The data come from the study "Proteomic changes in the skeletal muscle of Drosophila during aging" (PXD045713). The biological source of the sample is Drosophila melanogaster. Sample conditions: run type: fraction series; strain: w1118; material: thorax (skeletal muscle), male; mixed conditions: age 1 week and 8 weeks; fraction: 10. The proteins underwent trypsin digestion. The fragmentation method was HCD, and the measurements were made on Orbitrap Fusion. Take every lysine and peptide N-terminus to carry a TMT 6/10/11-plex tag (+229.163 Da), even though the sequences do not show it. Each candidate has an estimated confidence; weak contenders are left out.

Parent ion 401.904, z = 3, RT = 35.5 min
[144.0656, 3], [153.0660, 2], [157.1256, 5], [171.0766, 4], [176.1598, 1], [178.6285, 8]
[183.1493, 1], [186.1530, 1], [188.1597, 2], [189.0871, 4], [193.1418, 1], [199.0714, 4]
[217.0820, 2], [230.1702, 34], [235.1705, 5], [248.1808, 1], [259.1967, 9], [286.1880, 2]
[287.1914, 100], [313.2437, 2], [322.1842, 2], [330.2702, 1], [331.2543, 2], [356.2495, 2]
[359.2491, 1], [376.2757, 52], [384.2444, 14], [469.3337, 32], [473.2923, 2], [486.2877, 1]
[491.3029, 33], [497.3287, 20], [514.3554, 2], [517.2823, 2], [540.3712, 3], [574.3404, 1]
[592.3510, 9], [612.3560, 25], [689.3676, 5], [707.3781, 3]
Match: GPIDTDK
P(correct): 99%
Formula: C47[13C]8H92N10[15N]2O17
Monoisotopic mass: 1202.6912 Da
Bond coverage: 6 of 6
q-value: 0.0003
Protein: ATP synthase subunit beta, mitochondrial (ATPsynbeta, Q05825)
Location: 133-139
Taxon: Drosophila melanogaster
Stretches of unproven order: none
Labelled peaks:
mz,ion
189.0871,internal DT-CO
199.0714,internal DT-H2O
217.0820,internal DT
230.1702,tag ion
259.1967,a1
287.1914,b1
356.2495,a2
359.2491,y1-NH3
376.2757,y1
384.2444,b2
469.3337,a3
473.2923,y2-H2O
491.3029,y2
497.3287,b3
574.3404,y3-H2O
592.3510,y3
612.3560,b4
689.3676,y4-H2O
707.3781,y4